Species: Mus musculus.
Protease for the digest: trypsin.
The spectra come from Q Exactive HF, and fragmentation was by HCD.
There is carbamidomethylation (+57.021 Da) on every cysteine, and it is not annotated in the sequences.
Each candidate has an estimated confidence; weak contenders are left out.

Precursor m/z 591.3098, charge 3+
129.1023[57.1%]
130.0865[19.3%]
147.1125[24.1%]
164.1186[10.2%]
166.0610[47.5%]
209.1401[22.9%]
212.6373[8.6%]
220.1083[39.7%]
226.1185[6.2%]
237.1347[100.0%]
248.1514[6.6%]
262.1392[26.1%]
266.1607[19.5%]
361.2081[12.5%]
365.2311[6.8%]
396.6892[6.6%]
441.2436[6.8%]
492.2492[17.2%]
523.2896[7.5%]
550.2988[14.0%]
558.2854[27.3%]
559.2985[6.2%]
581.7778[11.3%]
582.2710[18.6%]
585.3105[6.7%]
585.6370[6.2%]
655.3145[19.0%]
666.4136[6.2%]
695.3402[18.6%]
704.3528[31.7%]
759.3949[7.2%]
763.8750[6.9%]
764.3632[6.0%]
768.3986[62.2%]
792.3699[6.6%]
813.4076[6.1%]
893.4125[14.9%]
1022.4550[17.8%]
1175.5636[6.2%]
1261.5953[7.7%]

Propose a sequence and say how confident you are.
VHKGSIKETHYMVDK [high]

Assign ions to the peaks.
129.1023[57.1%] y1-18
130.0865[19.3%] y1-17
147.1125[24.1%] y1
164.1186[10.2%] ?
166.0610[47.5%] ?
209.1401[22.9%] a2
212.6373[8.6%] ?
220.1083[39.7%] ?
226.1185[6.2%] ?
237.1347[100.0%] b2
248.1514[6.6%] ?
262.1392[26.1%] y2
266.1607[19.5%] internal-HK
361.2081[12.5%] y3
365.2311[6.8%] b3
396.6892[6.6%] y6^2
441.2436[6.8%] ?
492.2492[17.2%] y4
523.2896[7.5%] ?
550.2988[14.0%] b10-18^2
558.2854[27.3%] y14^3
559.2985[6.2%] ?
581.7778[11.3%] ?
582.2710[18.6%] ?
585.3105[6.7%] p-18^3
585.6370[6.2%] p-17^3
655.3145[19.0%] y5
666.4136[6.2%] ?
695.3402[18.6%] y12-18^2
704.3528[31.7%] y12^2
759.3949[7.2%] y13-18^2
763.8750[6.9%] ?
764.3632[6.0%] ?
768.3986[62.2%] y13^2
792.3699[6.6%] y6
813.4076[6.1%] b14^2
893.4125[14.9%] y7
1022.4550[17.8%] y8
1175.5636[6.2%] ?
1261.5953[7.7%] ?